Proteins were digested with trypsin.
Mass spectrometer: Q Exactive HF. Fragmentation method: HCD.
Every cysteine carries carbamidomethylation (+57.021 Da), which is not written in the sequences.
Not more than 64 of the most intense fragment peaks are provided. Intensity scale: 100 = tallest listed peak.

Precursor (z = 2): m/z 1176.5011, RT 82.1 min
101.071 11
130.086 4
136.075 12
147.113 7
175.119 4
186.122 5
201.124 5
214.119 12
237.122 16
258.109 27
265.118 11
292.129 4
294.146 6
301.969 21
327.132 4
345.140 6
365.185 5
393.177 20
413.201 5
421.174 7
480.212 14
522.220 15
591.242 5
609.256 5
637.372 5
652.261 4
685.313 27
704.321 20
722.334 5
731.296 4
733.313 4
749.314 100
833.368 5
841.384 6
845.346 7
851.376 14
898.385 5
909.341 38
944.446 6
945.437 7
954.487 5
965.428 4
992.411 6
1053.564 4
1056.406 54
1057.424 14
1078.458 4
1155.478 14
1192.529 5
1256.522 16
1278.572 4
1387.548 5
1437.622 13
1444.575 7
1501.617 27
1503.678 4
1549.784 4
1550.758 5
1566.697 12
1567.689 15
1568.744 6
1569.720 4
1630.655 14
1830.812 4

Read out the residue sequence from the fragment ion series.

For the precursor at m/z 1176.5011 in charge state 2+, the neutral mass is 2350.988 Da.

Reading the y ions from the C-terminus, with water plus a proton (19.018) as the start:
y1 147.113: +128.095 = K
y2 294.146: +147.033 = M(+15.99)
y3 365.185: +71.039 = A
y4 480.212: +115.027 = D
y6 652.261: +172.049 = possibly D + G (order not shown)
y7 749.314: +97.053 = P
y8 909.341: +160.027 = C(+57.02)
y9 1056.406: +147.065 = F
y10 1155.478: +99.072 = V
y11 1256.522: +101.044 = T
y13 1444.575: +188.053 = possibly G + M (order not shown)
y 1630.655: +186.080 = possibly W, or A + D, or E + G (order not shown)
End of the y ladder to MH+: 721.34 = a gap, not read here

b ladder as read from the N-terminus, with a proton (1.007) as the base:
b2 265.118: +264.111 = possibly T + Y (order not shown)
b3 393.177: +128.059 = Q
b4 522.220: +129.043 = E
b5 609.256: +87.036 = S
b6 722.334: +113.078 = L/I
b7 851.376: +129.042 = E
b 965.428: +114.052 = a mass that would fit N, or G + G

Given the precursor mass, the b ion at 851.376 and the y ion at 1444.575 break bonds that are 57.05 apart: G
Given the precursor mass, the b ion at 965.428 and the y ion at 1444.575 break bonds that are 57.00 apart: G
Given the precursor mass, the b ion at 965.428 and the y ion at 1256.522 break bonds that are 131.05 apart: M

That gives (264.111 Da)QESLEGGMTVFCP(172.049 Da)DAM(+15.99)K; these steps do not settle the rest. L is written for L/I.

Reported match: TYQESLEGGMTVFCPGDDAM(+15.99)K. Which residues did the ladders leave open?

The gap of 264.111 is TY, calculated 264.111.
The gap of 172.049 is GD, calculated 172.048.
Its calculated mass is 2350.976 Da, and the precursor gives 2350.988.

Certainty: 0.99
Annotation: 101.071 = Imm-Q; 130.086 = y1-NH3; 136.075 = Imm-Y; 147.113 = y1; 201.124 = SL internal; 237.122 = a2; 258.109 = QE internal; 265.118 = b2; 292.129 = YQ internal; 294.146 = y2; 327.132 = QES-H2O internal; 345.140 = QES internal; 365.185 = y3; 393.177 = b3; 421.174 = YQE internal; 480.212 = y4; 522.220 = b4; 591.242 = b5-H2O; 609.256 = b5; 652.261 = y6; 685.313 = y7-CH4SO; 704.321 = b6-H2O; 722.334 = b6; 731.296 = y7-H2O; 749.314 = y7; 833.368 = b7-H2O; 845.346 = y8-CH4SO; 851.376 = b7; 909.341 = y8; 965.428 = b9; 992.411 = y9-CH4SO; 1056.406 = y9; 1078.458 = b10-H2O; 1155.478 = y10; 1192.529 = y11-CH4SO; 1256.522 = y11; 1278.572 = b12-H2O; 1444.575 = y13; 1501.617 = y14; 1630.655 = y15